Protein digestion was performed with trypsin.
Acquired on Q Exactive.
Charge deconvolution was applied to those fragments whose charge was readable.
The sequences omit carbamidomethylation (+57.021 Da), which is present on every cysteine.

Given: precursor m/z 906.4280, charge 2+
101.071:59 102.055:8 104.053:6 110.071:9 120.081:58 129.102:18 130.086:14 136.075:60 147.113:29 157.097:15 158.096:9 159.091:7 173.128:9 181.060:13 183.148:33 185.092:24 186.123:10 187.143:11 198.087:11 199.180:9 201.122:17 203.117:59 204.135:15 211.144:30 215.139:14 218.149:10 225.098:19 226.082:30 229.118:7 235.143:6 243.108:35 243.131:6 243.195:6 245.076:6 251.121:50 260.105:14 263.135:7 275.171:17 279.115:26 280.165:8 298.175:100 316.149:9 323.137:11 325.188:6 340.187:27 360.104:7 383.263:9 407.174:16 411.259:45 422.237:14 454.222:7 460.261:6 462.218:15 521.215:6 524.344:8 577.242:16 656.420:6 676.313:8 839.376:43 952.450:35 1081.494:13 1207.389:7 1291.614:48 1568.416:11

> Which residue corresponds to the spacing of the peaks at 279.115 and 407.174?
Spacing 128.059 -> glutamine (Q), residue mass 128.059.

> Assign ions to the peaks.
y1+ (147.113), y2+ (218.149), y4+ (462.218), y5+ (577.242), y6+ (676.313), y7+ (839.376), y8+ (952.450), y9+ (1081.494), b2+ (279.115), b3+ (407.174), b4+ (521.215), y1-H2O+ (129.102), y1-NH3+ (130.086), y2-NH3+ (201.122), a2+ (251.121), int NPL (325.188), int PLE (340.187), int DDE (360.104), imm(Q) (101.071), imm(E) (102.055), imm(M) (104.053), imm(F) (120.081), imm(Y) (136.075)

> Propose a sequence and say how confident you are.
FMQNPLEIYVDDEAK
Assignment confidence: 0.99